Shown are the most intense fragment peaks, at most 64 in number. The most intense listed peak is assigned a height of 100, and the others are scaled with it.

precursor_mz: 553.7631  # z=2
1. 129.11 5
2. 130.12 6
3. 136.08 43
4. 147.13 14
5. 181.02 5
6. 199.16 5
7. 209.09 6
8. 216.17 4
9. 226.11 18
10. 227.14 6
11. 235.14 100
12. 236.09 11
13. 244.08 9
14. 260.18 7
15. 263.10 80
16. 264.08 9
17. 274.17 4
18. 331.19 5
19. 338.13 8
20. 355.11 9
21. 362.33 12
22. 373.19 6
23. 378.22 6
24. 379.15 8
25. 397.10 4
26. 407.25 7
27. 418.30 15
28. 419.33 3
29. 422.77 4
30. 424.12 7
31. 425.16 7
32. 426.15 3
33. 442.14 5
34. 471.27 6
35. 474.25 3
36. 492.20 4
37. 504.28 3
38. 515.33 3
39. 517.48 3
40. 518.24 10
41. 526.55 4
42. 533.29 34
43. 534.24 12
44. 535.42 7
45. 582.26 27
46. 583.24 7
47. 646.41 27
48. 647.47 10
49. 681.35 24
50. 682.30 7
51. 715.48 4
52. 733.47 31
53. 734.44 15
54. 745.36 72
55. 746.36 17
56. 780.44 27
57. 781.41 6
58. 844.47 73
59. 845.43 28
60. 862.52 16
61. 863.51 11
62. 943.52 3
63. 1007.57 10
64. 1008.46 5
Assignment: VYVYGM(ox)SGSK
Probability correct: 99%
PTMs: oxidation on M6; Chemical formula: C49H75N11O16S; Calculated mass: 1105.5114 Da; Share of listed intensity explained: 55%; Bond coverage: 5 of 9; Protein match: Uncharacterized protein (Ccel_2736, B8I7H4); Stretches of unproven order: Y4-M6, S7-S9
Identified fragments:
ion	m/z
y1	147.13
y4	378.22
y7	745.36
y7 2+	373.19
y8	844.47
y8 2+	422.77
y9	1007.57
y9 2+	504.28
b2	263.10
b3	362.33
y1-H2O	129.11
y1-NH3	130.12
y2-H2O	216.17
y3-NH3	274.17
a2	235.14
y6 or b5	582.26
immonium Y	136.08
y7 13C	746.36
y8 13C	845.43
y9 13C	1008.46

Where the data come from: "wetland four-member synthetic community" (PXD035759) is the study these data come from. Conditions of this sample: organism: Ruminiclostridium cellulolyticum + Desulfovibrio vulgaris + Methanospirillum hungatei + Methanosaeta concilii; strain: H10 + Hildenborough + JF-1 + GP6; material: cells (quad-culture cell pellet); medium: modified VM medium with 10 g/L cellulose. Cleavage enzyme: trypsin. How were the spectra acquired? On LTQ Orbitrap Elite, using HCD. Fragment tolerance: 0.5 m/z.